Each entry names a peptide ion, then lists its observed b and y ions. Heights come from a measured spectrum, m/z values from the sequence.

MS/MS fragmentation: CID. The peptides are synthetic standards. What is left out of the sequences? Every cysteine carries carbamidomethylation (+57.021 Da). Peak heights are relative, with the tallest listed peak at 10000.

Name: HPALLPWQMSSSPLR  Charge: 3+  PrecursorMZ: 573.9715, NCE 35
235.119 / 303 <b2>
315.192 / 303 <b6²⁺>
385.256 / 1970 <y3>
389.200 / 1061 <y7²⁺>
408.232 / 1364 <b7²⁺>
419.240 / 303 <b4>
453.229 / 1515 <y8²⁺>
472.288 / 8940 <y4>
532.324 / 3181 <b5>
537.781 / 10000 <b9²⁺>
546.269 / 757 <y9²⁺>
559.320 / 3940 <y5>
581.297 / 1970 <b10²⁺>
594.795 / 1212 <y10²⁺>
624.813 / 1970 <b11²⁺>
629.377 / 303 <b6>
646.352 / 4849 <y6>
651.337 / 152 <y11²⁺>
668.329 / 1364 <b12²⁺>
707.879 / 152 <y12²⁺>
743.398 / 303 <y13²⁺>
773.398 / 909 <b14²⁺>
777.392 / 5908 <y7>
791.924 / 152 <y14²⁺>
815.456 / 1212 <b7>
905.451 / 454 <y8>
943.515 / 1364 <b8>

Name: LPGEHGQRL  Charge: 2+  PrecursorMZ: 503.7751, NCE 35
211.144 / 200 <b2>
288.203 / 200 <y2>
305.675 / 400 <y5²⁺>
370.196 / 200 <y6²⁺>
397.208 / 500 <b4>
398.707 / 2500 <y7²⁺>
416.262 / 500 <y3>
438.228 / 2200 <b8²⁺>
447.233 / 10000 <y8²⁺>
473.283 / 1300 <y4>
534.267 / 300 <b5>
610.342 / 1200 <y5>
739.385 / 300 <y6>
796.406 / 1200 <y7>
875.448 / 200 <b8>
893.459 / 100 <y8>

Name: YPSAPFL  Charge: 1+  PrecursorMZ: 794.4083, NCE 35
261.123 / 400 <b2>
279.170 / 1100 <y2>
348.155 / 400 <b3>
376.223 / 10000 <y3>
419.193 / 4700 <b4>
447.260 / 1700 <y4>
516.245 / 1000 <b5>
534.292 / 400 <y5>
631.345 / 2700 <y6>
663.314 / 2500 <b6>

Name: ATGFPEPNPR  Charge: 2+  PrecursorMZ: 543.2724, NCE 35
173.092 / 100 <b2>
230.114 / 100 <b3>
272.172 / 100 <y2>
306.659 / 200 <y5²⁺>
355.185 / 1100 <y6²⁺>
377.182 / 2700 <b4>
428.719 / 300 <y7²⁺>
457.230 / 300 <y8²⁺>
483.267 / 600 <y4>
603.277 / 300 <b6>
612.310 / 200 <y5>
709.363 / 10000 <y6>
913.453 / 400 <y8>

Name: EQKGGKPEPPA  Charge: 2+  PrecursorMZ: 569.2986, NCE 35
187.108 / 1600 <y2>
258.108 / 1100 <b2>
284.160 / 10000 <y3>
314.674 / 300 <b6²⁺>
363.201 / 100 <b7²⁺>
386.203 / 300 <b3>
413.203 / 500 <y4>
440.748 / 3501 <y9²⁺>
443.225 / 700 <b4>
476.248 / 2100 <b9²⁺>
500.246 / 400 <b5>
504.777 / 6001 <y10²⁺>
510.256 / 2500 <y5>
524.775 / 3101 <b10²⁺>
628.341 / 600 <b6>
638.351 / 700 <y6>
695.372 / 1700 <y7>
725.394 / 900 <b7>
752.394 / 6401 <y8>
854.437 / 3601 <b8>
880.489 / 3000 <y9>
951.489 / 1500 <b9>

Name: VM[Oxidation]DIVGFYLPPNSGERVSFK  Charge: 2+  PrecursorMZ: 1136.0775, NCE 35
475.222 / 217 <b4>
574.291 / 217 <b5>
609.317 / 217 <y11²⁺>
636.383 / 217 <y5>
778.380 / 217 <b7>
822.447 / 435 <y7>
849.436 / 435 <y15²⁺>
896.440 / 217 <b16²⁺>
898.970 / 435 <y16²⁺>
909.479 / 435 <y8>
941.444 / 652 <b8>
945.975 / 217 <b17²⁺>
955.512 / 1957 <y17²⁺>
989.491 / 435 <b18²⁺>
1013.026 / 435 <y18²⁺>
1054.528 / 1522 <b9>
1063.025 / 1305 <b19²⁺>
1086.543 / 652 <y19²⁺>
1120.575 / 870 <y10>
1217.627 / 10000 <y11>
1330.711 / 1522 <y12>
1493.775 / 1087 <y13>
1640.843 / 217 <y14>
1697.865 / 1522 <y15>
1796.933 / 435 <y16>